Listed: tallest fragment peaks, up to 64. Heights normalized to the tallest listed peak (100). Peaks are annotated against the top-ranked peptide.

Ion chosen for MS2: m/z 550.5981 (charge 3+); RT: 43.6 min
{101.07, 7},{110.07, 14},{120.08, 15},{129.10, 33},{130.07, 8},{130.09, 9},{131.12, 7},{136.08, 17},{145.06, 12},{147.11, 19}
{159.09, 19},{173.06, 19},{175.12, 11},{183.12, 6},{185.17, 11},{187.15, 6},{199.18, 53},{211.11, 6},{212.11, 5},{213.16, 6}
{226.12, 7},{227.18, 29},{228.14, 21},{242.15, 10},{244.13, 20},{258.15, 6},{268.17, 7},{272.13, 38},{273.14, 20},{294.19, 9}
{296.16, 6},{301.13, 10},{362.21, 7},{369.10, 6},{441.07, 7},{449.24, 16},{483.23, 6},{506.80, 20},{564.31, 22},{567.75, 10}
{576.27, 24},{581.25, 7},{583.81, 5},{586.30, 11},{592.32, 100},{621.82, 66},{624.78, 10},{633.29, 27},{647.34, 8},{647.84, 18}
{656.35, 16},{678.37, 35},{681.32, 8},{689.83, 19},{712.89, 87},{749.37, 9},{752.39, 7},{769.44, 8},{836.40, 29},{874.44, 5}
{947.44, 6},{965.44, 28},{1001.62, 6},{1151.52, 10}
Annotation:
b(3)+ 272.13
y(1)-H2O+ 129.10
y(7)+ 836.40
y(8)+ 965.44
y(10)++ 633.29
y(9)++ 576.27
a(3)+ 244.13
b(2)+ 173.06
immonium W 159.09
y(11)++ 689.83
y(1)+ 147.11
immonium Y 136.08
y(4)+ 449.24
immonium H 110.07
a(2)+ 145.06
y(5)+ 586.30
y(9)-NH3++ 567.75
y(9)+ 1151.52
y(10)-NH3++ 624.78
y(1)-NH3+ 130.09
y(6)+ 749.37
y(11)-NH3++ 681.32
immonium Q 101.07
y(3)+ 362.21
y(8)++ 483.23
y(2)-NH3+ 258.15
y(8)-H2O+ 947.44
Top hit: DGVLNWESYHSSQK - firm
Modifications: none
Monoisotopic mass: 1648.7481 Da
Precursor error: +14.7 ppm
Matched intensity: 39%
Bond coverage: 11 of 13
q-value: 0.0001
Protein match: Alpha/beta hydrolase (RAK27_16940, A0AAW9JUW5)
Residues: 180-193
Species: Carnobacterium maltaromaticum

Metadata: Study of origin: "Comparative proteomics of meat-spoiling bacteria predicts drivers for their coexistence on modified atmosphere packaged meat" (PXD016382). Experimental condition: material: bacterial cells; medium: meat simulation medium; time: exponential growth phase. Peptides were generated by digestion with trypsin. Instrument: Q Exactive HF-X (fragmentation by HCD).